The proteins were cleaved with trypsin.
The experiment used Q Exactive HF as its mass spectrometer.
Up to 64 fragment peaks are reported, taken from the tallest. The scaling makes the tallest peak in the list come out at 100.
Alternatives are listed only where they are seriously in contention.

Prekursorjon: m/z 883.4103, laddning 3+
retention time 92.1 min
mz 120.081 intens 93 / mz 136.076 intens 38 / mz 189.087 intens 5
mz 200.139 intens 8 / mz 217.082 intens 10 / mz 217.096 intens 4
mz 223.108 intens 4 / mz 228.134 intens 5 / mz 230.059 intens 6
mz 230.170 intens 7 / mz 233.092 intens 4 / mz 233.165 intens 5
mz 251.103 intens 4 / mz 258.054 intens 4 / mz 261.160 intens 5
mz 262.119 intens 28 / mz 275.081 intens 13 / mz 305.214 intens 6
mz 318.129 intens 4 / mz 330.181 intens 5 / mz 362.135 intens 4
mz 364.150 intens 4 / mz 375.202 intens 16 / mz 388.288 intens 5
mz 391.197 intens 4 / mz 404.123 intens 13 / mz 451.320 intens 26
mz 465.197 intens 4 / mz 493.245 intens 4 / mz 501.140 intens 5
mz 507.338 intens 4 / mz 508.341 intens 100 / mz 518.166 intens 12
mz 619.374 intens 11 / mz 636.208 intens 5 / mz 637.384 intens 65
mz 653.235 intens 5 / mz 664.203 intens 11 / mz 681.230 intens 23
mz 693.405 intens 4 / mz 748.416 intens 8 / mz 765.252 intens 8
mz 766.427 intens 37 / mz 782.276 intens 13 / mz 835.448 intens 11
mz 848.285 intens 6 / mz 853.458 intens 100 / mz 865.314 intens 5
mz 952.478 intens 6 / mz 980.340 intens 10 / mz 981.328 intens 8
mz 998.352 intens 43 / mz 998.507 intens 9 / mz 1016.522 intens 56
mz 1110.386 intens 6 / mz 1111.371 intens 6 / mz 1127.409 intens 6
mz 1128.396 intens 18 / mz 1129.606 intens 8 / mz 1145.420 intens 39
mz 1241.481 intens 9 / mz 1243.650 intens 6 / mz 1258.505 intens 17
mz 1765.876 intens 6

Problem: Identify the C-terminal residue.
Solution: Lysine, i.e. K.

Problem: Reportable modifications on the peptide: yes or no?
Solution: Yes, it has carbamidomethylation on C1 and a TMTpro tag on K19.

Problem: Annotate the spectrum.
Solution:
451.320,y1 +K(tmtpro)
508.341,y2 +G
637.384,y3 +E
766.427,y4 +E
853.458,y5 +S
1016.522,y6 +Y
1129.606,y7 +L
1243.650,y8 +N
275.081,b2 +C(cam)N
404.123,b3 +E
518.166,b4 +N
681.230,b5 +Y
782.276,b6 +T
998.352,b8 +TD
1145.420,b9 +F
1258.505,b10 +I
619.374,y3-H2O
748.416,y4-H2O
375.202,y4-NH3++
835.448,y5-H2O
998.507,y6-H2O
258.054,b2-NH3
501.140,b4-NH3
664.203,b5-NH3
765.252,b6-NH3
865.314,b7-H2O
980.340,b8-H2O
981.328,b8-NH3
1127.409,b9-H2O
1128.396,b9-NH3
1241.481,b10-NH3
653.235,a5
189.087,int. TD-CO
200.139,int. NL-CO
217.082,int. TD
223.108,int. YS-CO
228.134,int. NL
233.092,int. YS-H2O
233.165,int. FI-CO
251.103,int. YS
261.160,int. FI
262.119,int. FN
318.129,int. TTD
364.150,int. TDF
391.197,int. NLY
465.197,int. TTDF
120.081,Imm-F
136.076,Imm-Y
305.214,whole tag

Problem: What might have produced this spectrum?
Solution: C(cam)NENYTTDFIFNLYSEEGK(tmtpro)
Probability correct: 99%

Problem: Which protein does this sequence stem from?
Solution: ATP-dependent 6-phosphofructokinase, muscle type (Pfkm, P47858), residues 631 to 649.